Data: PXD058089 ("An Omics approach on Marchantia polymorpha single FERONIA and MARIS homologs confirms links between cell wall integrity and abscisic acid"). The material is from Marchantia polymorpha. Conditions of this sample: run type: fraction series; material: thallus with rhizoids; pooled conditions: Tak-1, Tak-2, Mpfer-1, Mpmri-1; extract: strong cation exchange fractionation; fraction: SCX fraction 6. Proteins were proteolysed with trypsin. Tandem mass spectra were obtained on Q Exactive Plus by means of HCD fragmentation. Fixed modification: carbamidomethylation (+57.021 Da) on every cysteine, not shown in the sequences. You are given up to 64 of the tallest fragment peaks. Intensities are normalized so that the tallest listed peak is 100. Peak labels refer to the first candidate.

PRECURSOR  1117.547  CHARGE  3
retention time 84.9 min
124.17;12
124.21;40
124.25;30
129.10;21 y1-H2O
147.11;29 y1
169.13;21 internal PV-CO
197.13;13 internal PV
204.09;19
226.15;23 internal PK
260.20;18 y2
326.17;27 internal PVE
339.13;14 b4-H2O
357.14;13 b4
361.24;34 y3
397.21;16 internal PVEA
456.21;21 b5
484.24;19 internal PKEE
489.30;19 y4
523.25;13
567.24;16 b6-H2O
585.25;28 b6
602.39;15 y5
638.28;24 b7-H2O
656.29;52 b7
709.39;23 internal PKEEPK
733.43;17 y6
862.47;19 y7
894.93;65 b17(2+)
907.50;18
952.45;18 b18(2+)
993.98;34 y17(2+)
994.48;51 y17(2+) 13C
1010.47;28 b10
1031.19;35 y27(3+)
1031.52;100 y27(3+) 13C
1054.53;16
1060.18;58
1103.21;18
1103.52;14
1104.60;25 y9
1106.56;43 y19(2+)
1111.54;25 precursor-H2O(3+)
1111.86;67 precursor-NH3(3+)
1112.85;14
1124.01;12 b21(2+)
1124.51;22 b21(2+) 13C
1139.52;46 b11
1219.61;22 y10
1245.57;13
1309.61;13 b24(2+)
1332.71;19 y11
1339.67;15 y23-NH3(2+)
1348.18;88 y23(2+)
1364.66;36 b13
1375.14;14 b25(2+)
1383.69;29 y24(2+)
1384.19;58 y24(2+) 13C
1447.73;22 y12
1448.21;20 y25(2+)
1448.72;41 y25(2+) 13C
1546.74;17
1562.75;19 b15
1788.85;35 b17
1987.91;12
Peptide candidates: {"GDSPVEAPKEEPKPTPEDDLDELEMLQTLK": "99%"}
Modifications: none; Cleavages seen: 21 of 29; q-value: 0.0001; Protein match: Uncharacterized protein (AXG93_1712s1150, A0A176VYW6); Organism: Marchantia polymorpha